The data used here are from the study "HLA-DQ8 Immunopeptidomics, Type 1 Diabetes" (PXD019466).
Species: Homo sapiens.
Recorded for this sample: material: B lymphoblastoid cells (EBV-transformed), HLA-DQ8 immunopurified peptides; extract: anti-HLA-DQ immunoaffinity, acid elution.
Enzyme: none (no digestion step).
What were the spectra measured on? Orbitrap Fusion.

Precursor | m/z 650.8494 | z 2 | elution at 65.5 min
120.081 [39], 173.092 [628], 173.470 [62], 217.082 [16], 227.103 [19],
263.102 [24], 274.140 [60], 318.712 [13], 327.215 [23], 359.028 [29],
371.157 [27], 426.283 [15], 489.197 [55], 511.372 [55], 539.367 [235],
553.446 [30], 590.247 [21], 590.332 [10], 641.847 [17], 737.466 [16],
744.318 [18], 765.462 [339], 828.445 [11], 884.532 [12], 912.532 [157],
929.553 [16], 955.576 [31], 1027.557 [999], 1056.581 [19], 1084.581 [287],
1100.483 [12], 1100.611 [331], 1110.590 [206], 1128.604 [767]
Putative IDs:
  GIRVLPEFDTPG, 99%
Mass error: +1.5 ppm | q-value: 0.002 | From protein: Beta-hexosaminidase subunit beta (HEXB, P07686) | Location: 282-293 | Neutral mass: 1299.684 Da | Residues whose order the peaks leave open: G1-R3, P11-G12
What each peak is:
120.081 [39] immonium F, 173.092 [628] y2, 173.470 [62] ?, 217.082 [16] internal DT, 227.103 [19] internal PE,
263.102 [24] internal FD, 274.140 [60] y3, 318.712 [13] b6++, 327.215 [23] b3, 359.028 [29] ?,
371.157 [27] y4-H2O, 426.283 [15] b4, 489.197 [55] internal PEFD, 511.372 [55] a5, 539.367 [235] b5,
553.446 [30] ?, 590.247 [21] internal PEFDT, 590.332 [10] ?, 641.847 [17] parent-H2O++, 737.466 [16] a7,
744.318 [18] y7-H2O, 765.462 [339] b7, 828.445 [11] ?, 884.532 [12] a8, 912.532 [157] b8,
929.553 [16] ?, 955.576 [31] ?, 1027.557 [999] b9, 1056.581 [19] ?, 1084.581 [287] ?,
1100.483 [12] ?, 1100.611 [331] a10, 1110.590 [206] b10-H2O, 1128.604 [767] b10